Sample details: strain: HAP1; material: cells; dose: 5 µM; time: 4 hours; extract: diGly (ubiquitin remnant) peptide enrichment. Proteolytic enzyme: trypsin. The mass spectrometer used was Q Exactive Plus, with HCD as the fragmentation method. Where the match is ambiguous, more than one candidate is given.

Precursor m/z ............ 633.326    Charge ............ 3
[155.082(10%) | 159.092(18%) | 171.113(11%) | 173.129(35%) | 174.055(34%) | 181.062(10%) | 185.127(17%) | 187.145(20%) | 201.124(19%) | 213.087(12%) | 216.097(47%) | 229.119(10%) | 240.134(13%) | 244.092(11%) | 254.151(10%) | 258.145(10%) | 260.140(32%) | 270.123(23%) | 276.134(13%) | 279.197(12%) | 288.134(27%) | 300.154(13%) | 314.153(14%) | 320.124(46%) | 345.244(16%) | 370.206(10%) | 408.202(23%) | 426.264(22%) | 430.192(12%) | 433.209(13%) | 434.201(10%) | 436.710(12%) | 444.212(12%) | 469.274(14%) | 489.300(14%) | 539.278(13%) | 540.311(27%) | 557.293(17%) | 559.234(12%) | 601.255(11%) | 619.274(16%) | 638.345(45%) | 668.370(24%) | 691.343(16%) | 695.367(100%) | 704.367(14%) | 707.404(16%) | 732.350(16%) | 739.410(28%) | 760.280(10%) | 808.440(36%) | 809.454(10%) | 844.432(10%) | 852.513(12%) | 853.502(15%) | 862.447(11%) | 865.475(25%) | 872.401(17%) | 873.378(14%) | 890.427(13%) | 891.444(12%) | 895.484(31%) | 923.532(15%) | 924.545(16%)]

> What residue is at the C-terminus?
K = lysine.

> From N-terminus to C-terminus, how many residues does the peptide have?
18 amino acid residues.

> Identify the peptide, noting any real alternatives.
SQLDLFDDVGTFASGPPK[Label:2H(4)] - 0.90

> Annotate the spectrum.
173.129 (y3²⁺) | 216.097 (b2) | 240.134 (VGT-H2O internal) | 258.145 (VGT internal) | 345.244 (y3) | 444.212 (b4) | 489.300 (y5) | 539.278 (b5-H2O) | 557.293 (b5) | 704.367 (b6) | 707.404 (y7) | 808.440 (y8) | 865.475 (y9)

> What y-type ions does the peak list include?
y3, y5, y7, y8 and y9.

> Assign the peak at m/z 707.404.
m/z 707.404 is y7: the last 7 residues (FASGPPK), charge 1+.